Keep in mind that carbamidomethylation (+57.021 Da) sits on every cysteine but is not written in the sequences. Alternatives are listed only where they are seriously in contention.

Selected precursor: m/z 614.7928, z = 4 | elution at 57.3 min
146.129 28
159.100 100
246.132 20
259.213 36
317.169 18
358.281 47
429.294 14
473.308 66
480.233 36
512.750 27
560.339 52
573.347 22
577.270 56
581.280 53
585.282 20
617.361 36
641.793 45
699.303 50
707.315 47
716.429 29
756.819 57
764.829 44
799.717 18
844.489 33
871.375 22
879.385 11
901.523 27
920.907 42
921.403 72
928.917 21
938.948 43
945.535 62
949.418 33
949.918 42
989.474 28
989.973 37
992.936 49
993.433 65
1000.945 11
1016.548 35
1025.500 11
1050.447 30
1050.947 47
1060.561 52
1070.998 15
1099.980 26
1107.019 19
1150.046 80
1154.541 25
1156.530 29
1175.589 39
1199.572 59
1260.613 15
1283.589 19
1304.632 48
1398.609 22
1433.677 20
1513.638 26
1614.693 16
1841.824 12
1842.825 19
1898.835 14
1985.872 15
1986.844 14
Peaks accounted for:
146.129 → c1
159.100 → z1
246.132 → z2
259.213 → c2
317.169 → z3
358.281 → c3
473.308 → c4
480.233 → z4
512.750 → z9++
560.339 → c5
577.270 → z10++
581.280 → z5
617.361 → c6
641.793 → z11++
699.303 → z12++
716.429 → c7
756.819 → z13++
844.489 → c8
871.375 → z15++
920.907 → z16++
921.403 → z16++ isotope
938.948 → c17++
945.535 → c9
949.418 → z17++
949.918 → z17++ isotope
989.474 → c18++
989.973 → c18++ isotope
992.936 → z18++
993.433 → z18++ isotope
1025.500 → z9+H
1050.447 → z19++
1050.947 → z19++ isotope
1060.561 → c10
1070.998 → c19++
1099.980 → z20++
1150.046 → c21++
1154.541 → z10+H
1156.530 → z21++
1175.589 → c11
1283.589 → z11+H
1304.632 → c12
1398.609 → z12+H
1433.677 → c13
1513.638 → z13+H
1614.693 → z14+H
1841.824 → z16+H
1842.825 → z16+H isotope
1898.835 → z17+H
1985.872 → z18+H
Sequences that fit: {"KIVDSGVQTDDEETADRTYASR": 0.99}
PTMs: none; Mass error: -1.7 ppm; Intensity explained: 83%; Bond coverage: 18 of 21; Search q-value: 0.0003; Protein match: Protein piccolo (Pclo, Q9QYX7); Location: 3368-3389; Measured neutral mass: 2455.142 Da; Order not shown by the fragments: T14-R17

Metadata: The sample under study is from Mus musculus. The sample: run type: fraction series; strain: C57BL/6; material: hippocampus; extract: synaptosome fraction; treatment: DSSO cross-linking; fraction: SCX fraction 17. The protease used was trypsin. Data were collected with ETD fragmentation on LTQ Orbitrap Elite.